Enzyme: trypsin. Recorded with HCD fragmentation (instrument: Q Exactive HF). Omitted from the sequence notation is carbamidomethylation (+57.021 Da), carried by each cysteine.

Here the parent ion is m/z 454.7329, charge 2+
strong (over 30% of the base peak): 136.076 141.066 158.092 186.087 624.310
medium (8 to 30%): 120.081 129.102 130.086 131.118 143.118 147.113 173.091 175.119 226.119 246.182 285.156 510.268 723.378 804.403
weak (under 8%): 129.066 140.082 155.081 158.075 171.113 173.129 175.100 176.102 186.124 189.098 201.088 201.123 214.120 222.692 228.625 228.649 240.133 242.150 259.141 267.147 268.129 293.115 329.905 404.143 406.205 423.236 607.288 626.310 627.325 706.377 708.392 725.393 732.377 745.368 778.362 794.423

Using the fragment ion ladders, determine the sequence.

Neutral mass 907.451 Da (precursor m/z 454.7329, 2+).

Series: y; read from: C-terminus; start: water plus a proton (19.018):
y1 175.119: +156.101 = R
y3 423.236: +248.117 = a gap that fits F + T (order open)
y4 510.268: +87.032 = S
y5 624.310: +114.042 = N
y6 723.378: +99.068 = V
y7 794.423: +71.045 = A
MH+ - last y ion: 114.04 = N

b ions, from the N-terminus, starting at a proton (1.007):
b2 186.087: +185.080 = a gap that fits A + N, or G + Q (order open)
b3 285.156: +99.069 = V

From these steps alone: NAVNS[gap 248.117]R.

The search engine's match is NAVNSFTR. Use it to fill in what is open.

248.117 = FT (calculated 248.116)
Calculated mass 907.451 Da; observed 907.451 Da.

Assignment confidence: high
Fragment ions:
ion	m/z
imm F	120.081
int(AV-CO)	143.118
a2	158.092
int(AV)	171.113
y1	175.119
b2	186.087
int(VN-CO)	186.124
int(VN)	214.120
y2-NH3	259.141
b3-H2O	267.147
b3-NH3	268.129
b3	285.156
y3-NH3	406.205
y3	423.236
y4	510.268
y5-NH3	607.288
y5	624.310
y6	723.378
y7	794.423